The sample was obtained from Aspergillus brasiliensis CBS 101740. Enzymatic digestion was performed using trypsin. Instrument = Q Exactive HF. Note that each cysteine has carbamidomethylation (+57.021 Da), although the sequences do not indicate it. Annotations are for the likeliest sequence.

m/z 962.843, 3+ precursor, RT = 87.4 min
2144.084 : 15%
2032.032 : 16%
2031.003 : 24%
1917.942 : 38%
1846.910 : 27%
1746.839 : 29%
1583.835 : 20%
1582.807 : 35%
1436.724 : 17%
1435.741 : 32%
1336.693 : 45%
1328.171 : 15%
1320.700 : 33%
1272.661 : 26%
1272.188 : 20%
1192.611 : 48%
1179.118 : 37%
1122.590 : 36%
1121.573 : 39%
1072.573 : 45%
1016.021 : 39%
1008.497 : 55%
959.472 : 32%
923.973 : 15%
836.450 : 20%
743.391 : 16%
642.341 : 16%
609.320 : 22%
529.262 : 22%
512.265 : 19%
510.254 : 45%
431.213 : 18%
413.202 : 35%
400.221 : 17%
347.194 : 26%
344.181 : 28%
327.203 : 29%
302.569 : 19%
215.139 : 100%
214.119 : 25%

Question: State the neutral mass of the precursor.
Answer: 2885.507 Da, i.e. (m/z − 1.00728) × 3.

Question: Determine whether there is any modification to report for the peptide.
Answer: Modifications to report: none.

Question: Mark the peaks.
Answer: 347.194 -> y3; 510.254 -> y4; 609.320 -> y5; 836.450 -> y7; 1008.497 -> y9; 1121.573 -> y10; 1192.611 -> y11; 1320.700 -> y12; 1435.741 -> y13; 1582.807 -> y14; 1846.910 -> y16; 923.973 -> y16²⁺; 1917.942 -> y17; 959.472 -> y17²⁺; 2031.003 -> y18; 1016.021 -> y18²⁺; 1072.573 -> y19²⁺; 1179.118 -> y21²⁺; 1272.188 -> y23²⁺; 1336.693 -> y24²⁺; 215.139 -> b2; 344.181 -> b3; 431.213 -> b4; 743.391 -> b7; 1328.171 -> y24-NH3²⁺; 413.202 -> b4-H2O; 512.265 -> b5-H2O; 214.119 -> internal VN; 327.203 -> internal NVI

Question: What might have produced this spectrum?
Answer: TIESVNVIIATYFDKALGDVQVYAEK (confidence 99%)